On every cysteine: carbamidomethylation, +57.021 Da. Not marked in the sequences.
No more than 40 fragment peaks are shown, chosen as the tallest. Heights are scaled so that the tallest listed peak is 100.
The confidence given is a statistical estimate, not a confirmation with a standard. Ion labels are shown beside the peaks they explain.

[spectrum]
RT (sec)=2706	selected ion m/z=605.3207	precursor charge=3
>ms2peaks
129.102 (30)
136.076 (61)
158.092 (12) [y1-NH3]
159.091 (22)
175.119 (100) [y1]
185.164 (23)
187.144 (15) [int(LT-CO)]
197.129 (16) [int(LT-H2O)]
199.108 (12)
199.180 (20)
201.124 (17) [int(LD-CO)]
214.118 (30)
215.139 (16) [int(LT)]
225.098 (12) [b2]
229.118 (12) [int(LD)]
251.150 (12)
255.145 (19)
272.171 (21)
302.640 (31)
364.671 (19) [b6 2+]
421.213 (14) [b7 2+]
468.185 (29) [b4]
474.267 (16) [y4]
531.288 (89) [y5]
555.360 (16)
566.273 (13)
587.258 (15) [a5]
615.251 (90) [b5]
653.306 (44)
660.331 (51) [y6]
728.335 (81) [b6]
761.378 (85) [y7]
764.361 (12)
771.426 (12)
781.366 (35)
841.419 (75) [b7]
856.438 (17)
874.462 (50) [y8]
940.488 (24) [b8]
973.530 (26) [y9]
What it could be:
- HSENFILVLTEGALDR, probability 99%
PTMs: none
Theoretical neutral mass: 1812.9370 Da
Precursor mass error: +1.8 ppm
Share of listed intensity explained: 67%
Cleavages seen: 11 of 15
Protein: ADP-ribosyl cyclase/cyclic ADP-ribose hydrolase (EmuJ_001091600, A0A068YM74)
Protein positions: 753-768
Order taken from the database: H1-S2, E3-N4, A13-D15

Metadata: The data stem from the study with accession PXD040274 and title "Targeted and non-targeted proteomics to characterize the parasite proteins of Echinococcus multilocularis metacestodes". Species: Echinococcus multilocularis. Experimental condition: material: metacestode vesicle tissue; method: nanoLC C18, Q Exactive, data-dependent label-free. Protease: trypsin. Ion dissociation was performed by HCD.